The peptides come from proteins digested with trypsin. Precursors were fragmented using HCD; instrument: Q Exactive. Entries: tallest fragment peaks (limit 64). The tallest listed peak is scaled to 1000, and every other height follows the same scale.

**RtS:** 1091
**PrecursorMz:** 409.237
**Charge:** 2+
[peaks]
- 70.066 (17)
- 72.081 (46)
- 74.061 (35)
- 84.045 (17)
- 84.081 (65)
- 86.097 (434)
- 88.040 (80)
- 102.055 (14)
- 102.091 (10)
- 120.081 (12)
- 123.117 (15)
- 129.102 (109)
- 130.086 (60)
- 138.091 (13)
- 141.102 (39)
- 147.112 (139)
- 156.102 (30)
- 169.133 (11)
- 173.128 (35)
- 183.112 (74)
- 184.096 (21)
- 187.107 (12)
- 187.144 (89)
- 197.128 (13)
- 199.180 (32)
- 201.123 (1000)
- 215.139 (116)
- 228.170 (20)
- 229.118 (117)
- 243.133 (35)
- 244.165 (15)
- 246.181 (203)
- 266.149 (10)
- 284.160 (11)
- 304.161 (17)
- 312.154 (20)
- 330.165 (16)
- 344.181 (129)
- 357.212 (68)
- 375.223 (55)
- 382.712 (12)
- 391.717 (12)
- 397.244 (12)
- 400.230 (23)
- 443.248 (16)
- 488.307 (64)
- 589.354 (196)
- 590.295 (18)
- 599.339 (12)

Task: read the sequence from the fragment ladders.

The precursor sits at m/z 409.237 with charge 2+, so the neutral mass is 816.459 Da.

The y ladder begins at 19.018 (water plus a proton) and is read from the C-terminus:
y1 147.112: +128.094 = K
y2 246.181: +99.069 = V
y3 375.223: +129.042 = E
y4 488.307: +113.084 = L/I
y5 589.354: +101.047 = T
The whole peptide (MH+) lies 228.11 above the last y ion, matching maybe D + L/I, or E + V, or M + P; order not shown

Starting from a proton (1.007), the b series reads from the N-terminus:
b2 229.118: +228.111 = maybe D + L/I, or E + V, or M + P; order not shown
b3 330.165: +101.047 = T
b4 443.248: +113.083 = L/I
Spacing between the final b ion and MH+ minus water: 356.21 = an unread stretch

The steps fix <228.111>TLEVK, where a mass stands for residues that they leave open. Each L may be isoleucine.

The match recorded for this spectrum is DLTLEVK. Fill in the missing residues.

DL accounts for the 228.111 gap (calc. 228.111).
Whole peptide: calculated 816.459 Da, measured 816.459.

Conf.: almost certain, 99%
Fragment ions: 72.08 imm V, 74.06 imm T, 84.05 imm E-H2O, 84.08 imm K-NH3, 86.10 imm L/I, 88.04 a1, 102.06 imm E, 129.10 y1-H2O, 130.09 y1-NH3, 147.11 y1, 187.14 int(LT-CO), 197.13 int(LT-H2O), 201.12 a2, 215.14 int(LT), 228.17 y2-H2O, 229.12 b2, 243.13 int(LE), 246.18 y2, 312.15 b3-H2O, 330.17 b3, 344.18 int(TLE), 357.21 y3-H2O, 375.22 y3, 400.23 prec-H2O(2+), 443.25 b4, 488.31 y4, 589.35 y5